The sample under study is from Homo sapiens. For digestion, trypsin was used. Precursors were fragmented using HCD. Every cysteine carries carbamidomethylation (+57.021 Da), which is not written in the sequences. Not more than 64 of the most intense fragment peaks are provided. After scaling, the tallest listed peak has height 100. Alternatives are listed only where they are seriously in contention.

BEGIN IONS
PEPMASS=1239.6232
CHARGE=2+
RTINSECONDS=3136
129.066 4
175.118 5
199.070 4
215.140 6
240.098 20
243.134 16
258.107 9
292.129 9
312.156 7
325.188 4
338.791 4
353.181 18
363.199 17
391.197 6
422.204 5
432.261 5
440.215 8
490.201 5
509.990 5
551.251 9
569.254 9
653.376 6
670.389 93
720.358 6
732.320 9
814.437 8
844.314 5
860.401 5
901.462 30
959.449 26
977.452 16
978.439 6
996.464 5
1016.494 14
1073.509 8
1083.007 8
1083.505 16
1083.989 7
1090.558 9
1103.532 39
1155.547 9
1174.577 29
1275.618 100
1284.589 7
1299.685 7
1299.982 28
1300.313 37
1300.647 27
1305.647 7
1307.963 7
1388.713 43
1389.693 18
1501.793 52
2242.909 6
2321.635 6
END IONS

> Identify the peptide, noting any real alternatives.
EQISEYQVLITASDSGSPPLSTR - 0.99

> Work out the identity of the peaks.
y1 (175.118), int(IT) (215.140), b2-H2O (240.098), b2 (258.107), int(YQ) (292.129), b3-H2O (353.181), y3 (363.199), int(YQV) (391.197), b4-H2O (440.215), b5-H2O (569.254), y6 (670.389), b6-H2O (732.320), y8 (814.437), y9 (901.462), b8-H2O (959.449), b8 (977.452), y10 (1016.494), b9-NH3 (1073.509), b9 (1090.558), y11 (1103.532), y12 (1174.577), y13 (1275.618), y14 (1388.713), y15 (1501.793)

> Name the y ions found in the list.
y1, y3, y6, y8, y9, y10, y11, y12, y13, y14 and y15.

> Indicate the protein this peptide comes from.
Protocadherin alpha-C1 (PCDHAC1, Q9H158), residues 406 to 428.

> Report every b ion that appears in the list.
b2, b8 and b9.

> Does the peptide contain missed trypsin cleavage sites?
The peptide contains none.